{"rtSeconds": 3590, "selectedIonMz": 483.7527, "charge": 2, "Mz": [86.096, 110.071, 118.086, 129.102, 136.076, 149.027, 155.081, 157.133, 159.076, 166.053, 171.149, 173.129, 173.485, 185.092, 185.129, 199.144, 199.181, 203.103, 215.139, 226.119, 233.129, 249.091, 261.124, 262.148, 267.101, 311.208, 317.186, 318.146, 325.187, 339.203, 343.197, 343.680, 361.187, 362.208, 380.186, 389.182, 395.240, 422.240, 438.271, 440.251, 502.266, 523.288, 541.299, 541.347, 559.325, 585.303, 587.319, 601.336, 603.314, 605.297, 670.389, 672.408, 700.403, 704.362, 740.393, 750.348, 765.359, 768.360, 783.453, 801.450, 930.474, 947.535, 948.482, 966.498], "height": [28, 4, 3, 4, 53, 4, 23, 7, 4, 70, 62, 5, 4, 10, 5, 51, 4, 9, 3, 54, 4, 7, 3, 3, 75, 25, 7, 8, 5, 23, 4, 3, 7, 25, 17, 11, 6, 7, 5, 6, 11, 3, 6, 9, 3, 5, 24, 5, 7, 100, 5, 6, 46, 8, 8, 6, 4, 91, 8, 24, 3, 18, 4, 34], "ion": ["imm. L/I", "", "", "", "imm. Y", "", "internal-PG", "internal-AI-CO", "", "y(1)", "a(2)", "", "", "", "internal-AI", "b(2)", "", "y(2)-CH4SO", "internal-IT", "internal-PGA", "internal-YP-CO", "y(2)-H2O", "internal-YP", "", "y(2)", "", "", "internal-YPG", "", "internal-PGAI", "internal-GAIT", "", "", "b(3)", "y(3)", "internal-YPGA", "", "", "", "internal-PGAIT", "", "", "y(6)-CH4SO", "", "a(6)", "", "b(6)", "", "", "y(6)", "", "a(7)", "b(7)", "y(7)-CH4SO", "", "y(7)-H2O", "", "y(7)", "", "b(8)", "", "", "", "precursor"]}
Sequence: VVYPGAITM(+15.99)
Posterior probability: 0.99
PTMs: oxidation on M9
Theoretical neutral mass: 965.4892 Da
Intensity explained: 82%
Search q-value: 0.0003
Protein: Transcription factor SOX-6 (SOX6, P35712)
Protein positions: 741-749
Taxon: Homo sapiens

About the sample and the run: The sample analysed here came from Homo sapiens. Sample details: run type: fraction series; strain: SK-N-MC expressing HLA-A*02:01; material: cells; health: Ewing sarcoma; treatment: untreated; extract: HLA class I peptides (bb7.2 immunoprecipitation); fraction: 1. The samples were not digested with a protease. The peptides were measured on Orbitrap Fusion.